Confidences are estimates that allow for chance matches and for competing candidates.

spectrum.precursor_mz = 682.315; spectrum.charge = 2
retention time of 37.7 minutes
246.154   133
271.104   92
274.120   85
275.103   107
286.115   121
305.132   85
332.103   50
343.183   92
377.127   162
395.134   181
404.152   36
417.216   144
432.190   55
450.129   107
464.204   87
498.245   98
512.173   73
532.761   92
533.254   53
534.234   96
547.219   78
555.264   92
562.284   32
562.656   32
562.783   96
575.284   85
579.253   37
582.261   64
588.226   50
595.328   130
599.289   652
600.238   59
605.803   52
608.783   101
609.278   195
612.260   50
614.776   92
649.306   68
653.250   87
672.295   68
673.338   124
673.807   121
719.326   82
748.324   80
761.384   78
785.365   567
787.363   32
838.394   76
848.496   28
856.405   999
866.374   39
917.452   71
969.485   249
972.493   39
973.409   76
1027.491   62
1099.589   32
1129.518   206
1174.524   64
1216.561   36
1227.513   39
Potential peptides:
#1 FSC[Carbamidomethyl]LAWTHDAR 0.99
Formula: C60H86N18O17S
Monoisotopic mass: 1362.6139 Da
Matched intensity: 54%
Observed mass: 1362.615 Da
Order not fixed by the main ion series: H8-D9, A10-R11
Explained peaks:
246.154   133 "y2"
271.104   92 "?"
274.120   85 "internal C[Carbamidomethyl]L"
275.103   107 "?"
286.115   121 "?"
305.132   85 "?"
332.103   50 "?"
343.183   92 "?"
377.127   162 "b3-18"
395.134   181 "b3"
404.152   36 "?"
417.216   144 "?"
432.190   55 "internal SC[Carbamidomethyl]LA"
450.129   107 "?"
464.204   87 "?"
498.245   98 "y4"
512.173   73 "?"
532.761   92 "?"
533.254   53 "?"
534.234   96 "?"
547.219   78 "?"
555.264   92 "?"
562.284   32 "?"
562.656   32 "?"
562.783   96 "?"
575.284   85 "?"
579.253   37 "b5"
582.261   64 "y5-17"
588.226   50 "?"
595.328   130 "?"
599.289   652 "y5"
600.238   59 "?"
605.803   52 "?"
608.783   101 "y10^2+"
609.278   195 "?"
612.260   50 "?"
614.776   92 "?"
649.306   68 "?"
653.250   87 "?"
672.295   68 "?"
673.338   124 "?"
673.807   121 "p-17^2+"
719.326   82 "?"
748.324   80 "?"
761.384   78 "?"
785.365   567 "y6"
787.363   32 "?"
838.394   76 "y7-18"
848.496   28 "?"
856.405   999 "y7"
866.374   39 "b7"
917.452   71 "?"
969.485   249 "y8"
972.493   39 "?"
973.409   76 "?"
1027.491   62 "?"
1099.589   32 "?"
1129.518   206 "y9"
1174.524   64 "?"
1216.561   36 "y10"
1227.513   39 "?"

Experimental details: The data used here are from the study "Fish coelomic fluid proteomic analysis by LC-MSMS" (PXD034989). The enzyme used for digestion was trypsin. Instrument = timsTOF Pro.